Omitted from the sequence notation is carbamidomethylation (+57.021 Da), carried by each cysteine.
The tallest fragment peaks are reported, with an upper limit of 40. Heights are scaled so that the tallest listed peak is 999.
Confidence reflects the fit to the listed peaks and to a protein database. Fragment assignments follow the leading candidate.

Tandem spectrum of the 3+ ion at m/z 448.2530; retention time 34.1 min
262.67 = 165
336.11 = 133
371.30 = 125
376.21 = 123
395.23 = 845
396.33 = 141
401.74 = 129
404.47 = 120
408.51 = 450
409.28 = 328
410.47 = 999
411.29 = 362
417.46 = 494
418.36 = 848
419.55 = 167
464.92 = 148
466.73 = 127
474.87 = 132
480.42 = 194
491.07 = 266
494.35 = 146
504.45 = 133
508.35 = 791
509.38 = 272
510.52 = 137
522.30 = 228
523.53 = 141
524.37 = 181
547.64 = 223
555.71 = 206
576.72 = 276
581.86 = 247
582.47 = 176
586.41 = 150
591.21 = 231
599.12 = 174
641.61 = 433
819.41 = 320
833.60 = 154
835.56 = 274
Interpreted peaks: none made
ID: unidentified
Observed mass: 1341.737 Da

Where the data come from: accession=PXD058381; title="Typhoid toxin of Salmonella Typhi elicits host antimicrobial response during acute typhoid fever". Sample origin: Homo sapiens. Conditions of this sample: material: blood plasma, immunodepleted of 14 abundant proteins. Protein digestion was performed with trypsin. Measured on LTQ Orbitrap Elite (CID). Low-resolution MS/MS; allow 0.5 m/z on fragment masses.